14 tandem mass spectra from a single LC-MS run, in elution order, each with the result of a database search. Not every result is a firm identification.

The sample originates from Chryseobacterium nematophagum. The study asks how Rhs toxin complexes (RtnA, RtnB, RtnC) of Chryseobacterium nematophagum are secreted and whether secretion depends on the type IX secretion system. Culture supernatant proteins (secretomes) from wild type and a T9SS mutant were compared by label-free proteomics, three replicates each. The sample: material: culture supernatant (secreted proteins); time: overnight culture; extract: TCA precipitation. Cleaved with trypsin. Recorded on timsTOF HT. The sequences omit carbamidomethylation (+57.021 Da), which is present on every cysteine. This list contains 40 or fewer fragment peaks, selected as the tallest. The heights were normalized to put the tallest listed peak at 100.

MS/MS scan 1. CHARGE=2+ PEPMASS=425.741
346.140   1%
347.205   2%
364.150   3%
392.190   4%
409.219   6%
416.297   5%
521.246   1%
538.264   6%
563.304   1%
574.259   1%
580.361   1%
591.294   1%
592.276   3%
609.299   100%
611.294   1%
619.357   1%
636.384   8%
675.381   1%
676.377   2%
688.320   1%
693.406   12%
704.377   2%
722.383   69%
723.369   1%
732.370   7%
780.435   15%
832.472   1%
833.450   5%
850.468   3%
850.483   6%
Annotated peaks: 409.22 is y3 +YAR, 538.26 is y4 +E, 609.30 is y5 +A, 722.38 is y6 +I, 676.38 is b6, 392.19 is y3-17, 591.29 is y5-18, 592.28 is y5-17, 704.38 is y6-18, 850.48 is precursor, 346.14 is AEY-18 internal, 364.15 is AEY internal
Interpretation: KIAEYAR (90%)
Theoretical neutral mass: 849.4709 Da
Neutral mass: 849.467 Da

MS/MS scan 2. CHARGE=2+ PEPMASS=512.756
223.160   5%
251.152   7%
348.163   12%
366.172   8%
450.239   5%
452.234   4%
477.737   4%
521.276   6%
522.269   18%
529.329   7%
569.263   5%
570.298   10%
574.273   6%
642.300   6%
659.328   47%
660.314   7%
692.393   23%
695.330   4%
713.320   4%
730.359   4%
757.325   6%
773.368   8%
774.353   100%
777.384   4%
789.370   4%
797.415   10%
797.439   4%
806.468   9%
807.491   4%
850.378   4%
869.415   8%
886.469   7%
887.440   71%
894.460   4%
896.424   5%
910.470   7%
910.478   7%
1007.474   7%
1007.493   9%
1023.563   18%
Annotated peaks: none made
Interpretation: no reliable match
Neutral mass: 1023.497 Da

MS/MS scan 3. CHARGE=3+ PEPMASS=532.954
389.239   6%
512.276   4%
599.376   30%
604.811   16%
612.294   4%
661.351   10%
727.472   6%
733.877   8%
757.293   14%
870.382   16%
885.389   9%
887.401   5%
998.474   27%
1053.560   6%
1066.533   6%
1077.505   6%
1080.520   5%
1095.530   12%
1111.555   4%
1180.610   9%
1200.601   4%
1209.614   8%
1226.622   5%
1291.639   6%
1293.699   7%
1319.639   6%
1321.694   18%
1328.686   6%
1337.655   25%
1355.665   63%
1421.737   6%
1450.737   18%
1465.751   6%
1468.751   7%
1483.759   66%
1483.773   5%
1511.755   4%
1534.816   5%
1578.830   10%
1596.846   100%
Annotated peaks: none made
Interpretation: not identified
Neutral mass: 1595.840 Da

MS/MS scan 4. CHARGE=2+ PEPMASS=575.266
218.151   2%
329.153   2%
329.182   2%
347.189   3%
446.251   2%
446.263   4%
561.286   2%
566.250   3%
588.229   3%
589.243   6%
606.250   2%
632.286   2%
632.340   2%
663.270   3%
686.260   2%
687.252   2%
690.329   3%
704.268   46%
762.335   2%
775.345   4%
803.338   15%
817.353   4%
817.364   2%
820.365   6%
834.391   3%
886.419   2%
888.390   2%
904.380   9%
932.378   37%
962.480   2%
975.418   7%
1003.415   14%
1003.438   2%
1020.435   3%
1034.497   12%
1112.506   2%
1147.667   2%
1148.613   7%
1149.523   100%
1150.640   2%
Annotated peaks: none made
Interpretation: unknown
Neutral mass: 1148.517 Da

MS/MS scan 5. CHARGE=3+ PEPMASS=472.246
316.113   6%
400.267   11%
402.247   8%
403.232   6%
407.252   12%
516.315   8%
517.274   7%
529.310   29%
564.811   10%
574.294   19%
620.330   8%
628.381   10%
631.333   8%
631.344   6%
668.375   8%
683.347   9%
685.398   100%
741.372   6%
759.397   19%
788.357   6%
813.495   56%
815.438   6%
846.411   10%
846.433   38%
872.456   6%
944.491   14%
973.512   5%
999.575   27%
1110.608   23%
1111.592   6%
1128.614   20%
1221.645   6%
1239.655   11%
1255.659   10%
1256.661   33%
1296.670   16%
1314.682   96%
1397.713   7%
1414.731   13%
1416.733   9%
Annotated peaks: none made
Interpretation: not identified
Neutral mass: 1413.716 Da
Part of the spectrum fits: TGEEWKGVEKPR (3+), giving 400.27 is y3, 529.31 is y4, 628.38 is y5, 685.40 is y6, 788.36 is b7, 813.50 is y7, 999.58 is y8, 1128.61 is y9, 1314.68 is y11

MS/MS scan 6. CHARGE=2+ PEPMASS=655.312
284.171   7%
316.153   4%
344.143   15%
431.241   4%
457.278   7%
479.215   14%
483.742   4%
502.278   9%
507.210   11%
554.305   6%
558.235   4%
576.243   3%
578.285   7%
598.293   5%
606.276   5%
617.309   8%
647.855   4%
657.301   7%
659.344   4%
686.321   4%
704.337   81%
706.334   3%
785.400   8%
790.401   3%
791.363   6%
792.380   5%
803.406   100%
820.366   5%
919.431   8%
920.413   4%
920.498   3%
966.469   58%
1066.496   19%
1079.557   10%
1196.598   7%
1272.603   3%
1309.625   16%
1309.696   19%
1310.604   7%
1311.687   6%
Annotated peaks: none made
Interpretation: no reliable match
Neutral mass: 1308.609 Da

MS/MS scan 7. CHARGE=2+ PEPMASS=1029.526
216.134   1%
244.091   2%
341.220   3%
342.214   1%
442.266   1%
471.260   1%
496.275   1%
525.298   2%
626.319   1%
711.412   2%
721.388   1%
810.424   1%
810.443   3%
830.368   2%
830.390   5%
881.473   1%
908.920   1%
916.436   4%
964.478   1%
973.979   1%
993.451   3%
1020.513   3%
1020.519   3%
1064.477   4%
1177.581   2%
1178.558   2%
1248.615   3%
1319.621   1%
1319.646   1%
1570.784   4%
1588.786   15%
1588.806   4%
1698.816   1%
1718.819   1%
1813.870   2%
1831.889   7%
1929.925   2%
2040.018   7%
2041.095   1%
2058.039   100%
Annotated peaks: none made
Interpretation: no peptide assigned
Neutral mass: 2057.037 Da

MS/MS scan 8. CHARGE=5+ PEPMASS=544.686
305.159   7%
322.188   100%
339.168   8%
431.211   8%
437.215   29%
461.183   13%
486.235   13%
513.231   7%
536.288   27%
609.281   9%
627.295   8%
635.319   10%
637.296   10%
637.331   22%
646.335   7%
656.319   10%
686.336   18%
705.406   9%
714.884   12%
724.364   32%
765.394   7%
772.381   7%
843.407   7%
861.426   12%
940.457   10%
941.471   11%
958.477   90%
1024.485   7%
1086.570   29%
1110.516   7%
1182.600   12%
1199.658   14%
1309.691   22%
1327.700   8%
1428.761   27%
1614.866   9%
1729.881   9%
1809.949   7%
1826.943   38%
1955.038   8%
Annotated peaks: none made
Interpretation: none found
Neutral mass: 2718.394 Da

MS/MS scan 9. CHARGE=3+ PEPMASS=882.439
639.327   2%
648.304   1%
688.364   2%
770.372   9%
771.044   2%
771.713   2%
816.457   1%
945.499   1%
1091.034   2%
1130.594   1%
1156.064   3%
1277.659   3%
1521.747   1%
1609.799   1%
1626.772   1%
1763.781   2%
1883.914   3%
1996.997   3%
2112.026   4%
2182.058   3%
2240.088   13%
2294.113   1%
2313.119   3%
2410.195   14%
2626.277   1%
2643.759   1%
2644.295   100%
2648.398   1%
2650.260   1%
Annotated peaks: none made
Interpretation: no confident match
Neutral mass: 2644.295 Da
Part of the spectrum fits: SFVAGADIKEFSDFGQEKAEELAR (3+), giving 648.30 is b7, 688.36 is y6, 816.46 is y7, 945.50 is y8, 1626.77 is y14, 1883.91 is y16, 1997.00 is y17, 2112.03 is y18, 2240.09 is y20, 2410.20 is y22

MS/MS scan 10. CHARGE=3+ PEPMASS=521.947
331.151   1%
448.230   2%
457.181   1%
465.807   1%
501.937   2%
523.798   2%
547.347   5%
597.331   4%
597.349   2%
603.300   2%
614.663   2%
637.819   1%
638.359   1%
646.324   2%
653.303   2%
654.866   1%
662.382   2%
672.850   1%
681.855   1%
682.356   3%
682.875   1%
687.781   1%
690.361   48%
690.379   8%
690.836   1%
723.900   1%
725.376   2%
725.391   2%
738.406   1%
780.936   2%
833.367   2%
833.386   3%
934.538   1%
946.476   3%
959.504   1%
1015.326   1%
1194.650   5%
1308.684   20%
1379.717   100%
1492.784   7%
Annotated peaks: none made
Interpretation: unknown
Neutral mass: 1562.819 Da

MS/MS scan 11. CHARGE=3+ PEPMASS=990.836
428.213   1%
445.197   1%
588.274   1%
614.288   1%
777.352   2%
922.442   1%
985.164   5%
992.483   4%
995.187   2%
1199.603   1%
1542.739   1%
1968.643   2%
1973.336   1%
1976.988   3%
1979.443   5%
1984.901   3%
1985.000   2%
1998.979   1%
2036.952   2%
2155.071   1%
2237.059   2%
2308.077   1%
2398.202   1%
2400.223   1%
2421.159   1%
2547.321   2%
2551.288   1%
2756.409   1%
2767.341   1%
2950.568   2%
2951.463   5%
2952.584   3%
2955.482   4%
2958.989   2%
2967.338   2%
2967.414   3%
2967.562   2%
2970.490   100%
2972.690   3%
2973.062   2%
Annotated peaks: none made
Interpretation: no confident match
Neutral mass: 2969.486 Da

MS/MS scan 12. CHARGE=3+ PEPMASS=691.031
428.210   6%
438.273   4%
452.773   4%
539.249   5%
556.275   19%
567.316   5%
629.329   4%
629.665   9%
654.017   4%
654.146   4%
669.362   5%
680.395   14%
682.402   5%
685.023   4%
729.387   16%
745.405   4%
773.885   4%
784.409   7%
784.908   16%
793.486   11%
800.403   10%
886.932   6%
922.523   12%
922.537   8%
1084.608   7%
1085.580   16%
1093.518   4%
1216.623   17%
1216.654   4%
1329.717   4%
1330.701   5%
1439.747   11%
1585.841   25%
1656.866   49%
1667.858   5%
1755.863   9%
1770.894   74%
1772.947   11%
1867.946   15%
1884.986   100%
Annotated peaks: none made
Interpretation: not identified
Neutral mass: 2070.071 Da

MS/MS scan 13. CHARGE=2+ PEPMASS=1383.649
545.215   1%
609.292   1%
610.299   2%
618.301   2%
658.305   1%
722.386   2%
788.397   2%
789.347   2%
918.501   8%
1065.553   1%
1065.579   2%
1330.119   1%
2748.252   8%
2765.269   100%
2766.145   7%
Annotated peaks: none made
Interpretation: not identified
Neutral mass: 2765.283 Da

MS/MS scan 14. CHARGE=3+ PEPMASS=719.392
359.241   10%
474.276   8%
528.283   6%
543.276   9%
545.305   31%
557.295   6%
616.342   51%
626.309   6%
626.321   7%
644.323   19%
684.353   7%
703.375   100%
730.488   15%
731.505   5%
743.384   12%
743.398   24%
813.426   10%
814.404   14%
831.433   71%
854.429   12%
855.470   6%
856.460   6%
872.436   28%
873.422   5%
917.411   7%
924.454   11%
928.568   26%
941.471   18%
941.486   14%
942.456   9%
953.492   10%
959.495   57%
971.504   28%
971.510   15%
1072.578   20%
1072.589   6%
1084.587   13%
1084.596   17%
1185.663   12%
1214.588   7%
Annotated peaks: none made
Interpretation: unknown
Neutral mass: 2155.154 Da